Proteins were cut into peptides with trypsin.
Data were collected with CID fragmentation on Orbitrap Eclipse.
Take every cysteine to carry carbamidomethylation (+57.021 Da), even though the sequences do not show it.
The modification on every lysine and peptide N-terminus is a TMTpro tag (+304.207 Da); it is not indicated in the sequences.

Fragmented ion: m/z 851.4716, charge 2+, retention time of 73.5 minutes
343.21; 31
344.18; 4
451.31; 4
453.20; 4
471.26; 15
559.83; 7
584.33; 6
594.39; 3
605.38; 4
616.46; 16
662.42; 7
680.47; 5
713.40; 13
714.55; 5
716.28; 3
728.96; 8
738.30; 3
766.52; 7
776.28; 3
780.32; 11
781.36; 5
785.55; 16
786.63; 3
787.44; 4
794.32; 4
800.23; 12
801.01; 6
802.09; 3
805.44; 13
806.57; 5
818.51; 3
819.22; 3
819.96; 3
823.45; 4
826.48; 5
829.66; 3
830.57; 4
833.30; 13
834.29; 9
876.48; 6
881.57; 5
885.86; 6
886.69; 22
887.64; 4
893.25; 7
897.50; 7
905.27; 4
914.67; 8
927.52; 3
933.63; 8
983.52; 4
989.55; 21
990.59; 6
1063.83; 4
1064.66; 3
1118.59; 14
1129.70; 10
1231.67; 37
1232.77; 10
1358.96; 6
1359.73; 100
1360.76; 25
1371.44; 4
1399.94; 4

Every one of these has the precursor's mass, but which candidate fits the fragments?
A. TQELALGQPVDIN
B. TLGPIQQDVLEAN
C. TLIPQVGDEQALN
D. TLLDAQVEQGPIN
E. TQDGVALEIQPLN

TQDGVALEIQPLN, listed as E. Count of matched b and y ions: 0 for A, 0 for B, 0 for C, 2 for D and 11 for E.

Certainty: firm, 99%
Fragment ions: {"1359.73": "b_10", "1231.67": "b_9", "1360.76": "b_10 isotope", "989.55": "b_7", "471.26": "y_4", "1118.59": "b_8", "713.40": "y_6", "805.44": "b_5", "897.50": "y_8", "584.33": "y_5", "876.48": "b_6", "826.48": "y_7", "787.44": "b_5-H2O"}